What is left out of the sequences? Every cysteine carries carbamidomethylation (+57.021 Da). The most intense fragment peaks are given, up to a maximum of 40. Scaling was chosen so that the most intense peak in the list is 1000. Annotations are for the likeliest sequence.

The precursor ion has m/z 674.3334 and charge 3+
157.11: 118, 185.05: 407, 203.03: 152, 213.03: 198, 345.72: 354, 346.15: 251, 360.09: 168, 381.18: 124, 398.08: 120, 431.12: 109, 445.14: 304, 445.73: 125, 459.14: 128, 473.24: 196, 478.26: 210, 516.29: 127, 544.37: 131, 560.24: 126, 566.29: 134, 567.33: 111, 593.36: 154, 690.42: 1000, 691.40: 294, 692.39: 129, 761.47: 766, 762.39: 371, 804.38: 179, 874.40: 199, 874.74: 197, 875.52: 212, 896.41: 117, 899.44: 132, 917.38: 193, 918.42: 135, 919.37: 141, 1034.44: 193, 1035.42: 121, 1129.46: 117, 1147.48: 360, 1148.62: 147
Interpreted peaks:
- 690.42: y(6)
- 761.47: y(7)
- 762.39: y(7) 13C
- 1147.48: b(11)
- 345.72: y(6) 2+
- 691.40: y(6) 13C
- 478.26: y(4)
- 874.40: y(8)
- 213.03: b(2)-H2O
- 1034.44: b(10)
- 593.36: y(5)
- 203.03: a(2)
- 1148.62: b(11) 13C
- 381.18: y(7) 2+
- 1035.42: b(10) 13C
- 896.41: y(17) 2+
- 1129.46: b(11)-H2O
Sequence: DDPN(deam)GKFSDGLIAPDFLAK
Posterior probability: 0.75
Neutral mass: 2019.978 Da

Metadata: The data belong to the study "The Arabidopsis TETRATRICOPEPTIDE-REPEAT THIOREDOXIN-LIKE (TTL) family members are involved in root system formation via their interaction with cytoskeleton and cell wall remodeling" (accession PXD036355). The sample analysed here came from Arabidopsis thaliana. Recorded for this sample: material: seedlings (2-week-old); extract: anti-GFP immunoprecipitate. Proteins were cut into peptides with trypsin. Run on Orbitrap Fusion. MS2 resolution: low (0.5 m/z tolerance).